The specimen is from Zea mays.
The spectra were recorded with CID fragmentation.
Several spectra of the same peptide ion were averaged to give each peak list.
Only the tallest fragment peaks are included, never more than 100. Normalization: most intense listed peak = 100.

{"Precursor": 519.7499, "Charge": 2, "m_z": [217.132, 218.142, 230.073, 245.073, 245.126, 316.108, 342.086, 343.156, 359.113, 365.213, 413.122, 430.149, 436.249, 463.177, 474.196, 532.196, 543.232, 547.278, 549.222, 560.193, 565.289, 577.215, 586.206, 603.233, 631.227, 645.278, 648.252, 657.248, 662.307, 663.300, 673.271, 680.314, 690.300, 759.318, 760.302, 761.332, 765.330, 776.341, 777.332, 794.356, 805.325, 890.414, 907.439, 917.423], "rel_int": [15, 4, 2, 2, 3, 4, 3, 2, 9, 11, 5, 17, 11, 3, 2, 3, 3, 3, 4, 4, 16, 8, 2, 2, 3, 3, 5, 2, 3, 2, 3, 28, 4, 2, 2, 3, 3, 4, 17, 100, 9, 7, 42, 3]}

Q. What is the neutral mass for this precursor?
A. That works out to 1037.485 Da: (m/z − 1.00728) × 2.

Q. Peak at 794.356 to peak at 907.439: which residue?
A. Taking the difference yields 113.083, in agreement with leucine or isoleucine (L/I), residue mass 113.084.

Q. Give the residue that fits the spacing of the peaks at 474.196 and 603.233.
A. They sit 129.037 apart, and that matches glutamate (E) (residue mass 129.043).

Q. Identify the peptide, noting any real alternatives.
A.
- MLNDEAFAK - 99%

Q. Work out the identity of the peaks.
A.
| m/z | ion |
|---|---|
| 365.213 | y3 |
| 436.249 | y4 |
| 565.289 | y5 |
| 680.314 | y6 |
| 794.356 | y7 |
| 907.439 | y8 |
| 245.126 | b2 |
| 474.196 | b4 |
| 603.233 | b5 |
| 547.278 | y5-H2O |
| 662.307 | y6-H2O |
| 776.341 | y7-H2O |
| 777.332 | y7-NH3 |
| 890.414 | y8-NH3 |
| 586.206 | b5-NH3 |
| 657.248 | b6-NH3 |
| 217.132 | a2 |
| 230.073 | internal ND |
| 245.073 | internal DE |
| 316.108 | internal DEA |
| 343.156 | internal LND |
| 359.113 | internal NDE |
| 430.149 | internal NDEA |
| 463.177 | internal DEAF |
| 663.300 | y6-H2O 13C |

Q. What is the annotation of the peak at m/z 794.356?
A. m/z 794.356 is identified as y7, representing the last 7 residues (NDEAFAK), charge 1+.

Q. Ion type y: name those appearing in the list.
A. y3, y4, y5, y6, y7 and y8.

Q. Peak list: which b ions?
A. b2, b4 and b5.

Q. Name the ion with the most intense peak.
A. m/z: 794.356 | Ion: y7 | Description: the last 7 residues (NDEAFAK), charge 1+